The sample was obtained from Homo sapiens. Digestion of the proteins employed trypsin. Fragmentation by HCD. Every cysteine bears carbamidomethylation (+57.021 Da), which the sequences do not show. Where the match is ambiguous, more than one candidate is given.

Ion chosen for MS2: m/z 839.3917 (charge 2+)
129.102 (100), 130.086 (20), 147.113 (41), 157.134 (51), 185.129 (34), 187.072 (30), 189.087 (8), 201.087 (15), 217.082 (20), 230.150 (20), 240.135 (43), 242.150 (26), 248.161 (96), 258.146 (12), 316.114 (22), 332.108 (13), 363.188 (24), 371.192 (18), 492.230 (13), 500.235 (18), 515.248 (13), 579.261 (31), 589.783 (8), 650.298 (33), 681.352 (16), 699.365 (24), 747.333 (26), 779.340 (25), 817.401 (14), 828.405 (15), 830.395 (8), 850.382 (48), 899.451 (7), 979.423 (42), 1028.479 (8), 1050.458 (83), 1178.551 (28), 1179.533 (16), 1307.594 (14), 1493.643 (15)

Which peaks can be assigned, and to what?
y1 (147.113) | y2 (248.161) | y3 (363.188) | y4 (492.230) | y5 (579.261) | y6 (650.298) | y7 (779.340) | y8 (850.382) | y9 (979.423) | y10 (1050.458) | y11 (1178.551) | y11++ (589.783) | y12 (1307.594) | y14 (1493.643) | y14++ (747.333) | b2 (185.129) | b3 (242.150) | b4 (371.192) | b5 (500.235) | b7 (699.365) | b8 (828.405) | b9 (899.451) | b10 (1028.479) | y1-H2O (129.102) | y1-NH3 (130.086) | y2-H2O (230.150) | b7-H2O (681.352) | a2 (157.134) | precursor-H2O++ (830.395) | internal-GE (187.072) | internal-SE-CO (189.087) | internal-AE (201.087) | internal-SE (217.082) | internal-EK-H2O (240.135) | internal-EK (258.146) | internal-GEE (316.114) | internal-SED (332.108)

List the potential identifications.
ALGEEKAEAEASEDTK - 99%